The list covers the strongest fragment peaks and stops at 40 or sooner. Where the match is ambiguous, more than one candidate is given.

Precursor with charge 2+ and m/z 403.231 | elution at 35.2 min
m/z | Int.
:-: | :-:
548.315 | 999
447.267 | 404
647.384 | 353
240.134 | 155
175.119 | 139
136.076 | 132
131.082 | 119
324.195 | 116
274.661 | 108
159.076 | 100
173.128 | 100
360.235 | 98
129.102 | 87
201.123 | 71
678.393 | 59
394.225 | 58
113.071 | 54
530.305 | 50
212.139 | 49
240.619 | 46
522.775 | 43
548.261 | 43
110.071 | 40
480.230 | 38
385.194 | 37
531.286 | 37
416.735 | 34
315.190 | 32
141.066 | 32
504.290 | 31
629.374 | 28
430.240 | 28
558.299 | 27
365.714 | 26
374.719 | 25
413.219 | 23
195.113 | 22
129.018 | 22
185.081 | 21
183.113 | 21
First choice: GTVTSGKR, 99%
Chemical formula: C32H60N12O12 | Theoretical neutral mass: 804.4454 Da | Matched intensity: 79% | Cleavages seen: 6 of 7 | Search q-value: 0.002 | Source protein: Antithrombin-III (SERPINC1, P01008) | Precursor neutral mass: 804.447 Da
Peak identities:
mz,ion
548.315,y5
447.267,y4
647.384,y6
240.134,b3-18
175.119,y1
131.082,a2
324.195,y6^2
274.661,y5^2
159.076,b2
173.128,TV-28 internal
360.235,y3
201.123,TV internal
394.225,precursor-18^2
530.305,y5-18
531.286,y5-17
315.190,y6-18^2
141.066,b2-18
629.374,y6-18
430.240,y4-17
365.714,y7-18^2
374.719,y7^2
183.113,TV-18 internal

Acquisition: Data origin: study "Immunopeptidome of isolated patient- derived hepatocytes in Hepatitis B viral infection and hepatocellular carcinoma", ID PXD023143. Source organism: Homo sapiens. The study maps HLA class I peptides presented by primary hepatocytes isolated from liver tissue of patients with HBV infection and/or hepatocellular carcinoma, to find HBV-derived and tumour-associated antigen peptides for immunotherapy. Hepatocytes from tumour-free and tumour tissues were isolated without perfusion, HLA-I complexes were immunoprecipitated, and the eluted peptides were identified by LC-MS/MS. Sample conditions: extract: HLA-I bound peptides (immunoprecipitation). Peptides analyzed as is, no protease digest. Measured on Orbitrap Fusion Lumos (HCD).